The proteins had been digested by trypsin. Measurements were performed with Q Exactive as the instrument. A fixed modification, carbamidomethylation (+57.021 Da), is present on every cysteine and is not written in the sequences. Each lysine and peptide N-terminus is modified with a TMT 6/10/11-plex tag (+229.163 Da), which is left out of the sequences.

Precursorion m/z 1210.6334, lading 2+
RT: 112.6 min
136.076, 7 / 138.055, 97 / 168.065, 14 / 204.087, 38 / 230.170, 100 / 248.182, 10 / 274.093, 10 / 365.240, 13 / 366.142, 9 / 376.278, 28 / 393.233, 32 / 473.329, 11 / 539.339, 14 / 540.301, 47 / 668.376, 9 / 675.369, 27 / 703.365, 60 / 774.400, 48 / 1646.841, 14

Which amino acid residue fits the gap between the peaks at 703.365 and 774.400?
The gap equals 71.035 and corresponds to alanine (A), which has a residue mass of 71.037.

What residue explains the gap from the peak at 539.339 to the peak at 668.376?
For a gap of 129.037, the match is glutamate (E), with residue mass 129.043.

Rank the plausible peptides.
1. YFYAPELLYYAEEYK (0.99)

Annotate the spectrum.
imm. Y 136.076, whole tag 230.170, a1 365.240, y1 376.278, b1 393.233, y2 539.339, b2 540.301, y3 668.376, a3 675.369, b3 703.365, b4 774.400, y11 1646.841

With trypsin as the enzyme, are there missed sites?
No.

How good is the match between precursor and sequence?
By calculation the m/z is 1210.6269, which means an error of +5.3 ppm.